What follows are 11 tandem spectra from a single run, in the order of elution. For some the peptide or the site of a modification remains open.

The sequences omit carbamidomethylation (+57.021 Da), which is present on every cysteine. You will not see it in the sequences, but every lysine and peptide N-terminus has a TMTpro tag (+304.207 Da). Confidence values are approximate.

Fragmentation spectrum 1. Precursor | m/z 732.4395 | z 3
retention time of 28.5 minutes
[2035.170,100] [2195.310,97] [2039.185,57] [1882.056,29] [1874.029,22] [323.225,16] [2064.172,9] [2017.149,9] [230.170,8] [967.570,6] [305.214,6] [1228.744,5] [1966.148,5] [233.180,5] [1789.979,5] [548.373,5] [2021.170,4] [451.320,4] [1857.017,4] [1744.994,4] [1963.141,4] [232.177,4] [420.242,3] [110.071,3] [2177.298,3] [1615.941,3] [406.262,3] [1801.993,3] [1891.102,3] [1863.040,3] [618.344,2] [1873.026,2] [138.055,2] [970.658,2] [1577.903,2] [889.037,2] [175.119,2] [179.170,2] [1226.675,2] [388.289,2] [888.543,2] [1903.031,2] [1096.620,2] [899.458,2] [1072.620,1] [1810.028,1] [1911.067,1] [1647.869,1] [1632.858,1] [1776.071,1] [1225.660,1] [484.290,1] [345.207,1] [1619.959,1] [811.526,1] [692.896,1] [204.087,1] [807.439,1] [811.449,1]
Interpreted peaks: {"y1+ +K": 451.320, "y3+ +SK": 970.658, "y5+ +EE": 1228.744, "y7+ +KD": 1776.071, "y7++": 888.543, "b1+ +D": 420.242, "b3+ +KD": 967.570, "b3++": 484.290, "b4+ +E": 1096.620, "b5+ +E": 1225.660, "b7+ +SK": 1744.994, "parent+": 2195.310, "cleaved tag": 305.214, "y7++ 13C": 889.037}
Assignment: DKDEESKK (prob. 90%)
Modified residues: only the fixed ones; Chemical formula: C71[13C]28H167N15[15N]8O30; Protein: SWI/SNF-related matrix-associated actin-dependent regulator of chromatin subfamily A member 4 (Smarca4, Q8K1P7); Position in protein: 1399-1406

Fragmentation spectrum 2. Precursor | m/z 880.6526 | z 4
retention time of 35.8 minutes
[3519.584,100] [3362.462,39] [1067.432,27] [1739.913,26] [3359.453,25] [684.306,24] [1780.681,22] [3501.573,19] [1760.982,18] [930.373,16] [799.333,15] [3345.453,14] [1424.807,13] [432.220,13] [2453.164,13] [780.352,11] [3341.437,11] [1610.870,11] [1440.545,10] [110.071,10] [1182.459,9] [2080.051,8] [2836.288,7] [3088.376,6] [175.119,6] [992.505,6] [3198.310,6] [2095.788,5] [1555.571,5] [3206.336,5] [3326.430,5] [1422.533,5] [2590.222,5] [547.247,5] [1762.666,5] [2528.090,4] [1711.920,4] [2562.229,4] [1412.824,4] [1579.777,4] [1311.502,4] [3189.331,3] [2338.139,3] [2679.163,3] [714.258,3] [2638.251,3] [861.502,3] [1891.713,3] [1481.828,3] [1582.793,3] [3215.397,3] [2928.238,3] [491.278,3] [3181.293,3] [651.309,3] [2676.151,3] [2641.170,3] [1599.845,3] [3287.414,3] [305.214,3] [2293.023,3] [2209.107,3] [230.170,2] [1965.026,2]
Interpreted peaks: {"y1+ +R": 175.119, "y3+ +QE": 432.220, "y4+ +D": 547.247, "y5+ +H": 684.306, "y6+ +D": 799.333, "y7+ +M": 930.373, "y8+ +H": 1067.432, "y9+ +D": 1182.459, "y10+ +E": 1311.502, "y11+ +E": 1440.545, "y12+ +D": 1555.571, "y14+ +PQ": 1780.681, "y17+ +GEE": 2095.788, "y18+ +K": 2528.090, "y19+ +L": 2641.170, "b2+ +GE": 491.278, "b3+ +C": 651.309, "b4+ +E": 780.352, "b6+ +VL": 992.505, "b7+ +K": 1424.807, "b8+ +G": 1481.828, "b9+ +E": 1610.870, "b10+ +E": 1739.913, "b12+ +PQ": 1965.026, "b13+ +D": 2080.051, "b14+ +E": 2209.107, "b15+ +E": 2338.139, "b16+ +D": 2453.164, "b17+ +H": 2590.222, "b19+ +MD": 2836.288, "b21+ +HD": 3088.376, "b23+ +QE": 3345.453, "y11-H2O+": 1422.533, "y14-H2O+": 1762.666, "y15-H2O+": 1891.713, "a10+": 1711.920, "a17+": 2562.229, "parent+": 3519.584, "int PQDEED": 714.258, "imm. H": 110.071, "cleaved tag": 305.214}
Assignment: GECEVLKGEEPQDEEDHMDHDQER (prob. 99%)
Modified residues: only the fixed ones; Chemical formula: C131[13C]14H225N37[15N]4O56S2; Protein: AP-3 complex subunit delta-1 (Ap3d1, F7F0K5); Position in protein: 896-919

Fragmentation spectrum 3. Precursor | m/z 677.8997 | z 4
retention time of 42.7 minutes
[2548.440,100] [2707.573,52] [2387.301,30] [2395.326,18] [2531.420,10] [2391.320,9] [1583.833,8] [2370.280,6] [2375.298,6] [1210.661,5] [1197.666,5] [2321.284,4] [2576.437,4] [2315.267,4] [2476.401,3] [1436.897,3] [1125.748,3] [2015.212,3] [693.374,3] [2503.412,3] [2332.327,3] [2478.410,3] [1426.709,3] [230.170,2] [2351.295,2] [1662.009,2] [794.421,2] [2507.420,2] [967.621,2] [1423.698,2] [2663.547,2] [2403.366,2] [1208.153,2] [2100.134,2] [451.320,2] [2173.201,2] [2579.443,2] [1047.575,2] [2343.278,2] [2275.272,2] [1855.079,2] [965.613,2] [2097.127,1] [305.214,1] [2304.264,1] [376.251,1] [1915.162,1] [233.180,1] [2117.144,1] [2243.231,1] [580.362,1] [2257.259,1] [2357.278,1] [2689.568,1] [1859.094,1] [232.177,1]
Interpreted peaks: {"y1+ +K": 451.320, "y2+ +E": 580.362, "y4+ +KL": 1125.748, "y7+ +PVD": 1436.897, "y9+ +PQ": 1662.009, "y11+ +PR": 1915.162, "b1+ +A": 376.251, "b4+ +STE": 693.374, "b5+ +T": 794.421, "b7+ +PR": 1047.575, "b12+": 1583.833, "cleaved tag": 305.214}
Assignment: ASTETPRPQPVDKLEK (prob. 90%)
Modified residues: only the fixed ones; Chemical formula: C101[13C]21H205N25[15N]6O36

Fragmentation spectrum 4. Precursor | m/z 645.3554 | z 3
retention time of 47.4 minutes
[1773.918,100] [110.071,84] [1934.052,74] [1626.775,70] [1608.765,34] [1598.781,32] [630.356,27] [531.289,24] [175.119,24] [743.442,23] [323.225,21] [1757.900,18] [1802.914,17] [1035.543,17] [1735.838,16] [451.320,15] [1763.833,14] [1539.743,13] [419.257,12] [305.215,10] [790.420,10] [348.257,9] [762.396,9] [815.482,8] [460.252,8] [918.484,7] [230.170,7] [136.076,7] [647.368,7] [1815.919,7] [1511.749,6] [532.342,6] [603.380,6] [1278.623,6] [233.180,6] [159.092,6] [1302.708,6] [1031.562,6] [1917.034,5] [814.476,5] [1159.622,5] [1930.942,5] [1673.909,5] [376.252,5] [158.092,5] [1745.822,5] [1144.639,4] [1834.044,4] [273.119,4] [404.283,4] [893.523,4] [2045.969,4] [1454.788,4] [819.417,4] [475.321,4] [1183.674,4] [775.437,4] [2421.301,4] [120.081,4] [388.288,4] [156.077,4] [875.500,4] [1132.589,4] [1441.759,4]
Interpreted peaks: {"y1+ +R": 175.119, "y7+": 790.420, "y8+ +Q": 918.484, "y9+ +L": 1031.562, "y10+ +Q": 1159.622, "b4+": 775.437, "b7+ +QLQ": 1144.639, "b9+ +SA": 1302.708, "y1-NH3+": 158.092, "parent+": 1934.052, "imm. W": 159.092, "cleaved tag": 305.215}
Assignment: RGQEQLQSAWTGLR (prob. 90%)
Modified residues: only the fixed ones; Chemical formula: C77[13C]7H137N25[15N]2O25
Another precursor seems to contribute: NIDDGTSDRPYSHALVAGIDR (4+, m/z 644.83): y4+ 460.252, y5+ 531.289, b2+ 532.342, y6+ 630.356, b3+ 647.368, y7+ 743.442, b4+ 762.396, y8+ 814.476, b5+ 819.417, b9+ 1278.623, y13+ 1454.788, y16+ 1757.900

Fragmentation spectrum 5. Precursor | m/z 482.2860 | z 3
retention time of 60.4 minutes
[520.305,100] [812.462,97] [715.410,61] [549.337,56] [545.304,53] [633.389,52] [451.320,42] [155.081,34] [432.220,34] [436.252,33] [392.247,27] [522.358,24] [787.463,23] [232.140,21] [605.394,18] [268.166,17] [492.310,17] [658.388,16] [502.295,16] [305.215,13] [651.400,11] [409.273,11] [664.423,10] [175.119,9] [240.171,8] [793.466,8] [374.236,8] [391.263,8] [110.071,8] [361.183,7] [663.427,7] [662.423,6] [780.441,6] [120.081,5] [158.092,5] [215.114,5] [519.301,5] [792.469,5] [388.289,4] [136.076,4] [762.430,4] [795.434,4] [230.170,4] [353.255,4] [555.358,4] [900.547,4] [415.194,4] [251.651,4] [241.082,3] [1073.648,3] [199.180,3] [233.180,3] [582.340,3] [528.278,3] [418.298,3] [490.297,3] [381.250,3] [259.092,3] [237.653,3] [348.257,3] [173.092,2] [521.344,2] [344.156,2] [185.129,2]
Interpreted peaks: {"y1+ +R": 175.119, "y2+ +G": 232.140, "y3+ +E": 361.183, "y4+ +A": 432.220, "y5+ +I": 545.304, "y6+ +I": 658.388, "y7+ +G": 715.410, "y8+ +P": 812.462, "b1+ +S": 392.247, "b2+ +Q": 520.305, "b3+ +L": 633.389, "b5+ +PG": 787.463, "b6+ +I": 900.547, "y1-NH3+": 158.092, "y2-NH3+": 215.114, "y3-NH3+": 344.156, "y4-NH3+": 415.194, "y5-NH3+": 528.278, "y8-NH3+": 795.434, "b2-H2O+": 502.295, "a2+": 492.310, "a3+": 605.394, "int PG": 155.081, "int IA": 185.129, "int LPG": 268.166, "int LPGI": 381.250, "cleaved tag": 305.215}
Assignment: SQLPGIIAEGR (prob. 99%)
Modified residues: only the fixed ones; Chemical formula: C57[13C]7H110N16[15N]2O19

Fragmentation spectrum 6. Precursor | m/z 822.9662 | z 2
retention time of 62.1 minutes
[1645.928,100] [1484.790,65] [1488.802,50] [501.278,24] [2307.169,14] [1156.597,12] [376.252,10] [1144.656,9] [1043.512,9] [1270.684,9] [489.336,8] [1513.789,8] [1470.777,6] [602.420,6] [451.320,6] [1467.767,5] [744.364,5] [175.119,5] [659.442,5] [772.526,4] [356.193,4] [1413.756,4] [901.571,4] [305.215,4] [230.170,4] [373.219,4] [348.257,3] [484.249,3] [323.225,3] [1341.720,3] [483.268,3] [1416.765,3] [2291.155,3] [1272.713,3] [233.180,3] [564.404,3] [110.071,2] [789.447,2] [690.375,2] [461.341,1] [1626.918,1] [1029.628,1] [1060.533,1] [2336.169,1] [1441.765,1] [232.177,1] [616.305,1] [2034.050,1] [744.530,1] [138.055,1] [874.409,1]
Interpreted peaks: {"y1+ +R": 175.119, "y3+ +PT": 373.219, "y4+ +Q": 501.278, "y5+ +D": 616.305, "y6+ +Q": 744.364, "y9+ +GLE": 1043.512, "y10+ +L": 1156.597, "b1+ +A": 376.252, "b2+ +I": 489.336, "b3+ +L": 602.420, "b4+ +G": 659.442, "b5+ +L": 772.526, "b6+ +E": 901.571, "b7+ +Q": 1029.628, "b8+ +D": 1144.656, "b9+ +Q": 1272.713, "y3-NH3+": 356.193, "y4-H2O+": 483.268, "y4-NH3+": 484.249, "a1+": 348.257, "a2+": 461.341, "a5+": 744.530, "cleaved tag": 305.215}
Assignment: AILGLEQDQPTR (prob. 99%)
Modified residues: only the fixed ones; Chemical formula: C65[13C]7H122N18[15N]2O23; Protein: Zinc finger protein ZPR1 (Zpr1, A6J476); Position in protein: 153-164

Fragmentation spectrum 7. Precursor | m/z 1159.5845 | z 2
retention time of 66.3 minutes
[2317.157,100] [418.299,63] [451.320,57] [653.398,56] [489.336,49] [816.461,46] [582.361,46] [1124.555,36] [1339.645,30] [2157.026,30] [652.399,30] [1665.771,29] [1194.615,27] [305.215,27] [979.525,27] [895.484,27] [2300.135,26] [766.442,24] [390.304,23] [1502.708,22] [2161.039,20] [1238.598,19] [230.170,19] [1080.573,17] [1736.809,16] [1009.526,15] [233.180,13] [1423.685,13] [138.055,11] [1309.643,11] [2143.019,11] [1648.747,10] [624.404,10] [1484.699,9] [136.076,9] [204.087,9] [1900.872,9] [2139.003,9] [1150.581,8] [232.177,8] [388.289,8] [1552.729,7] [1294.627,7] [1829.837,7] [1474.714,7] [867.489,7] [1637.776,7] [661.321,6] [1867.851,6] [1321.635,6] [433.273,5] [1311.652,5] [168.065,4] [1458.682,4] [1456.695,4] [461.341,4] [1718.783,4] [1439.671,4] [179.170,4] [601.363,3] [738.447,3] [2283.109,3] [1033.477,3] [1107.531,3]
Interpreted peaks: {"y1+ +K": 451.320, "y2+ +M": 582.361, "y3+ +A": 653.398, "y4+ +Y": 816.461, "y5+ +Y": 979.525, "y6+ +T": 1080.573, "y7+ +N": 1194.615, "y8+ +D": 1309.643, "y9+ +N": 1423.685, "y10+ +E": 1552.729, "y12+ +YN": 1829.837, "y13+ +A": 1900.872, "b1+ +L": 418.299, "b2+ +A": 489.336, "b3+ +Y": 652.399, "b4+ +N": 766.442, "b5+ +E": 895.484, "b6+ +N": 1009.526, "b7+ +D": 1124.555, "b8+ +N": 1238.598, "b9+ +T": 1339.645, "b10+ +Y": 1502.708, "b11+ +Y": 1665.771, "b12+ +A": 1736.809, "b13+ +M": 1867.851, "b7-NH3+": 1107.531, "b9-H2O+": 1321.635, "b10-H2O+": 1484.699, "b11-NH3+": 1648.747, "b12-H2O+": 1718.783, "a1+": 390.304, "a2+": 461.341, "a3+": 624.404, "a4+": 738.447, "a5+": 867.489, "a9+": 1311.652, "a10+": 1474.714, "a11+": 1637.776, "parent-H2O++": 1150.581, "imm. Y": 136.076, "cleaved tag": 305.215}
Assignment: LAYNENDNTYYAMK (prob. 99%)
Modified residues: only the fixed ones; Chemical formula: C91[13C]14H158N20[15N]4O32S; Protein: Calcium/calmodulin-dependent protein kinase kinase 2 (Camkk2, O88831); Position in protein: 180-193

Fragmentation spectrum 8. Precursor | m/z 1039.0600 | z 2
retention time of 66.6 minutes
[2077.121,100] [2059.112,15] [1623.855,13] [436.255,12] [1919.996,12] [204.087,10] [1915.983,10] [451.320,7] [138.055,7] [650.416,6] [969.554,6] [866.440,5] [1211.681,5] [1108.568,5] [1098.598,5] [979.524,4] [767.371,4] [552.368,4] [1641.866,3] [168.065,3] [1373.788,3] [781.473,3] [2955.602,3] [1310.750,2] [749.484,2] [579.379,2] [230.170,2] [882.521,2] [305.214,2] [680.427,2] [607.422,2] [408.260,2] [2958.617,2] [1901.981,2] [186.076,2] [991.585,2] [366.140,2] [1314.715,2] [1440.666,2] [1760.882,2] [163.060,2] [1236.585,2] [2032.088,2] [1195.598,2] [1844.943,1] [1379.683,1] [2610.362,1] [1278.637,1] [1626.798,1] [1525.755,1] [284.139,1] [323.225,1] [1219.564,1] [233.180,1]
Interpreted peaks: {"y1+ +K": 451.320, "y2+ +T": 552.368, "y3+ +Q": 680.427, "y4+ +T": 781.473, "y5+ +T": 882.521, "y6+ +S": 969.554, "y7+ +E": 1098.598, "y8+ +L": 1211.681, "y9+ +V": 1310.750, "y11+ +W[+15.9949]E": 1641.866, "b1+ +M": 436.255, "b3+ +W[+15.9949]E": 767.371, "b4+ +V": 866.440, "b5+ +L": 979.524, "b6+ +E": 1108.568, "b7+ +S": 1195.598, "b10+ +TTQ": 1525.755, "b11+ +T": 1626.798, "y11-H2O+": 1623.855, "b8-H2O+": 1278.637, "b9-H2O+": 1379.683, "a1+": 408.260, "parent+": 2077.121, "cleaved tag": 305.214}
Assignment: MW[+15.9949]EVLESTTQTK (prob. 65%); alternatively M[+15.9949]WEVLESTTQTK (prob. 35%)
Protein: Spectrin beta chain (Sptbn1, A6JQC5); Position in protein: 1361-1372

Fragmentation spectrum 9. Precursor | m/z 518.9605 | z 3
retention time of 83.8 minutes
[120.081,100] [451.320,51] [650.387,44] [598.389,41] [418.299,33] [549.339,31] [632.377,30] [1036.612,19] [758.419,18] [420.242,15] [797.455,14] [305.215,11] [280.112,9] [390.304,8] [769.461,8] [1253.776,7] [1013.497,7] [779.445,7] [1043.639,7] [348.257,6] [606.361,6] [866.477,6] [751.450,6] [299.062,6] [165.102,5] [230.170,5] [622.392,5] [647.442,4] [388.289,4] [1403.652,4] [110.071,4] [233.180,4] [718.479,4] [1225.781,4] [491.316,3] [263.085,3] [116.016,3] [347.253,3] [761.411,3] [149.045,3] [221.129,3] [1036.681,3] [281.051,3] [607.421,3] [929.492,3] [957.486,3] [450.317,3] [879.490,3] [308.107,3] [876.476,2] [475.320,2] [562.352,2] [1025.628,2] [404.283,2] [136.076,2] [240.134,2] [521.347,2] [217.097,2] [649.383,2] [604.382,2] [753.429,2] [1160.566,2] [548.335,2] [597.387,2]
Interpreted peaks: {"y1+ +K": 451.320, "y2+ +F": 598.389, "y3+ +C": 758.419, "b1+ +I": 418.299, "b2+ +M": 549.339, "b3+ +T": 650.387, "b4+ +F": 797.455, "b5+ +C": 957.486, "b3-H2O+": 632.377, "b4-H2O+": 779.445, "a1+": 390.304, "a2+": 521.347, "a3+": 622.392, "a4+": 769.461, "a5+": 929.492, "int FC-CO": 280.112, "int FC": 308.107, "imm. F": 120.081, "cleaved tag": 305.215}
Assignment: IMTFCFK (prob. 99%)
Modified residues: only the fixed ones; Chemical formula: C60[13C]14H117N11[15N]4O16S2; Protein: Neurofibromin (Nf1, P97526); Position in protein: 1286-1292

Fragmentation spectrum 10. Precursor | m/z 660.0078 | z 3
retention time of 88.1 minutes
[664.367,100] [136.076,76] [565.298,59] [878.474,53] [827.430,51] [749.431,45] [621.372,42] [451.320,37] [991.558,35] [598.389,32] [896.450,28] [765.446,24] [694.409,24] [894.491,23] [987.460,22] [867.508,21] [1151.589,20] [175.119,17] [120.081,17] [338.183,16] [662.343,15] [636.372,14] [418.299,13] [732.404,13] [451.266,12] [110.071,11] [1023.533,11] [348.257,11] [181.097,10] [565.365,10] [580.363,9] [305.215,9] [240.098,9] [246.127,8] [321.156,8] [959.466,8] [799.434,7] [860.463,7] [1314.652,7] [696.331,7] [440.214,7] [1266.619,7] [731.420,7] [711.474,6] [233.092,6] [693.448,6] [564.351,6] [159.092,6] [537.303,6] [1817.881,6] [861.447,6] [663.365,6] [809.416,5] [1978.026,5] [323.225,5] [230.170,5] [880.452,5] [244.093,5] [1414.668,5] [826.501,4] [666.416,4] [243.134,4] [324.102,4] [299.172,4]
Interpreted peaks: {"y1+ +R": 175.119, "y2+ +Y": 338.183, "y3+ +I": 451.266, "y4+ +L": 564.351, "y5+ +G": 621.372, "y6+ +Q": 749.431, "y7+ +E": 878.474, "y8+ +L": 991.558, "y9+ +C": 1151.589, "y10+ +Y": 1314.652, "b2+ +EM": 565.298, "b3+ +V": 664.367, "b4+ +Y": 827.430, "b5+ +C": 987.460, "b9+": 1414.668, "y2-NH3+": 321.156, "y6-NH3+": 732.404, "y7-H2O+": 860.463, "y7-NH3+": 861.447, "b4-H2O+": 809.416, "a2+": 537.303, "a3+": 636.372, "a4+": 799.434, "a5+": 959.466, "int LE": 243.134, "int QGL": 299.172, "int YC": 324.102, "imm. Y": 136.076, "cleaved tag": 305.215}
Assignment: EMVYCLEQGLIYR (prob. 99%)
Modified residues: only the fixed ones; Chemical formula: C82[13C]7H141N19[15N]2O25S2; Protein: Tuberin (Tsc2, P49816); Position in protein: 787-799

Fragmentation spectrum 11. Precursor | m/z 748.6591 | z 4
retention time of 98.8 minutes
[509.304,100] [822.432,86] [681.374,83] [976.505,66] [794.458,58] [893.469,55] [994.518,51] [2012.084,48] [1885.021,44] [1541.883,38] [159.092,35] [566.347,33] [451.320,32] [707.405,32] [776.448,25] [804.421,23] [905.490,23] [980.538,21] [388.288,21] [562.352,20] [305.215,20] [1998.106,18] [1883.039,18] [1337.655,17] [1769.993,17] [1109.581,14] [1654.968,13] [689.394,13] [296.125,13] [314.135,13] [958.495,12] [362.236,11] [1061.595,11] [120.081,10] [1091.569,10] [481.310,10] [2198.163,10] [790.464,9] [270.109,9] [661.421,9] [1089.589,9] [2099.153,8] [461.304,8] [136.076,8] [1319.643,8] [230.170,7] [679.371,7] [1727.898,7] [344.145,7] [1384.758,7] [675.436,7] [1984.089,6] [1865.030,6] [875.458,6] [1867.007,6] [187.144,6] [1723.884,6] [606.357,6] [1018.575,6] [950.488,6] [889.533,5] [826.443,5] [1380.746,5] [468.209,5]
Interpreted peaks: {"y1+ +K": 451.320, "y2+ +D": 566.347, "y3+ +D": 681.374, "y4+ +L": 794.458, "y5+ +W": 980.538, "y6+ +E": 1109.581, "y7+ +K": 1541.883, "y8+ +I": 1654.968, "y9+ +D": 1769.993, "y10+ +D": 1885.021, "y11+ +L": 1998.106, "y12+ +T": 2099.153, "b1+ +G": 362.236, "b2+ +F": 509.304, "b3+ +P": 606.357, "b4+ +T": 707.405, "b5+ +D": 822.432, "b6+ +A": 893.469, "b7+ +T": 994.518, "b10+ +LDD": 1337.655, "b12+ +IK": 1883.039, "b13+ +E": 2012.084, "b14+ +W": 2198.163, "y4-H2O+": 776.448, "y6-H2O+": 1091.569, "y10-H2O+": 1867.007, "b4-H2O+": 689.394, "b5-H2O+": 804.421, "b6-H2O+": 875.458, "b7-H2O+": 976.505, "b8-H2O+": 1089.589, "b10-H2O+": 1319.643, "b12-H2O+": 1865.030, "a2+": 481.310, "a13+": 1984.089, "int PTD-H2O": 296.125, "int PTD": 314.135, "int LDD": 344.145, "int KE": 562.352, "int DIK": 661.421, "int IKE": 675.436, "int DIKE": 790.464, "imm. F": 120.081, "imm. W": 159.092, "cleaved tag": 305.215}
Assignment: GFPTDATLDDIKEWLDDK (prob. 99%)
Modified residues: only the fixed ones; Chemical formula: C117[13C]21H214N24[15N]6O42

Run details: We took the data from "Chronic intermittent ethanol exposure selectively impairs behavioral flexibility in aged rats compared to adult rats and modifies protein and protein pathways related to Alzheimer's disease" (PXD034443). The sample was taken from Rattus norvegicus. Proteins were subjected to digestion with trypsin. The spectra were recorded on Q Exactive HF.